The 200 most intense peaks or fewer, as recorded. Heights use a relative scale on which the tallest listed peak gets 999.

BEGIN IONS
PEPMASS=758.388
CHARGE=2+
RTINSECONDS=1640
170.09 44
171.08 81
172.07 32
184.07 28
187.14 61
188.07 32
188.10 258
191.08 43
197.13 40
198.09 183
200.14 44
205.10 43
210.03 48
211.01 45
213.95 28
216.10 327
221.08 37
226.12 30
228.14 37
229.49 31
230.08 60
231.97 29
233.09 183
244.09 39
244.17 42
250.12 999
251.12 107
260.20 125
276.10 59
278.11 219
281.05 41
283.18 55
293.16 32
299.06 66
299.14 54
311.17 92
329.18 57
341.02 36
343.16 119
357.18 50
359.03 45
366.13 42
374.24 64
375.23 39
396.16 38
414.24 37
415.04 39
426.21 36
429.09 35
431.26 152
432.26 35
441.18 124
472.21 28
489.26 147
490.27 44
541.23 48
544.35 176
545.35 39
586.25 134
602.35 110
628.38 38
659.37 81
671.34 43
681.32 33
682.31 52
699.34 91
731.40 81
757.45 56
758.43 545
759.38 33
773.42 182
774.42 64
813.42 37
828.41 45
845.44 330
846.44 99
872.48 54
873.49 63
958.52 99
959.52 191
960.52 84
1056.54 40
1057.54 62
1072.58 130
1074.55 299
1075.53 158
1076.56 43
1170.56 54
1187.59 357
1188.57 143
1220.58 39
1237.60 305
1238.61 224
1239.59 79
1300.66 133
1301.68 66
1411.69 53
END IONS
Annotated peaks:
ion	m/z
a2	188.10
b2-H2O	198.09
b2	216.10
y2	260.20
b3-H2O	311.17
b3	329.18
int(IDN)	343.16
int(INE)	357.18
y3	375.23
b4-H2O	426.21
int(EIND)	472.21
y4	489.26
y4 isotope	490.27
b5-NH3	541.23
y5	602.35
b6	671.34
y6	731.40
y7-NH3	828.41
y7	845.44
y7 isotope	846.44
y8	958.52
y9	1072.58
y10-NH3	1170.56
y10	1187.59
y11	1300.66
Top hit: NTIDNINEINDIK (secure)
Modified residues: none; Matched intensity: 31%; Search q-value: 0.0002; Precursor neutral mass: 1514.761 Da; Order not shown by the fragments: N1-T2, I12-K13
Looks chimeric with: NYYDSVNDLGNIK, charge 2, m/z 757.86; its peaks: b2 278.11, y3 374.24, y4 431.26, b3 441.18, y5 544.35, y6 659.37, y7 773.42, y8 872.48, y9 959.52, y10 1074.55

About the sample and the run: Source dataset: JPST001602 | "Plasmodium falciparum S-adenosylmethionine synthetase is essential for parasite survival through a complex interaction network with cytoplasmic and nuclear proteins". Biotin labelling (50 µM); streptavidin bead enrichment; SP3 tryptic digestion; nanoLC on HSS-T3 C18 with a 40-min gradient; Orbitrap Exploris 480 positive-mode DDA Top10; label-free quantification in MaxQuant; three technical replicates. The sample: organism: Plasmodium falciparum; strain: NF54; extract: streptavidin pull-down of biotinylated proteins; method: nanoLC-MS/MS Orbitrap Exploris 480 DDA positive mode. Proteolysis: trypsin. Which fragmentation method? HCD.